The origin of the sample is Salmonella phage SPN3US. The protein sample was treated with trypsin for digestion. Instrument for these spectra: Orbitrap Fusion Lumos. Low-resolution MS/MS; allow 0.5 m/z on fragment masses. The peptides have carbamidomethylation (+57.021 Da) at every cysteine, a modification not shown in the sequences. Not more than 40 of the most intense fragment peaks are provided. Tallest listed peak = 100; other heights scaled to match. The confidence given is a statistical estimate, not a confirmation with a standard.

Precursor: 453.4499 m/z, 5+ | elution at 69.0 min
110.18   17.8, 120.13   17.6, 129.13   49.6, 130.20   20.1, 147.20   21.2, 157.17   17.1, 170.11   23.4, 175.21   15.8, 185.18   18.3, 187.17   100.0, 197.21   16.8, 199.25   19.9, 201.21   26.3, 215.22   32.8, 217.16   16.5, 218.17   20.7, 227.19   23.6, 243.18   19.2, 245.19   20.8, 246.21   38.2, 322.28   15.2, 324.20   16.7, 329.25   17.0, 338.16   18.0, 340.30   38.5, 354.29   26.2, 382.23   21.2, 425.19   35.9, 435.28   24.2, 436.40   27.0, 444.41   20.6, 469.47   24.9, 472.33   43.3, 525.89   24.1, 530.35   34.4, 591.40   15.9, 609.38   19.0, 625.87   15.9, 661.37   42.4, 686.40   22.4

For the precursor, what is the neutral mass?
That works out to 2262.213 Da: (m/z − 1.00728) × 5.

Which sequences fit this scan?
#1 TLDEAKLEIAELAEKHPEVK: 99%

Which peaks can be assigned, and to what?
imm H (110.18), y1-H2O (129.13), y1 (147.20), a2 (187.17), b2-H2O (197.21), b2 (215.22), y2 (246.21), y8²⁺ (469.47), y4 (472.33), y9²⁺ (525.89), b5 (530.35), y5-H2O (591.40), y5 (609.38), y11²⁺ (625.87)

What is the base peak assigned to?
mz=187.17; ion=a2; description=the first 2 residues (TL), charge 1+, minus CO

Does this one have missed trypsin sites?
The missed-cleavage count is 2, with no cut after K6 and K15.

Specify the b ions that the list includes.
b2 and b5.

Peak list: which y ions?
y1, y2, y4, y5, y8, y9 and y11.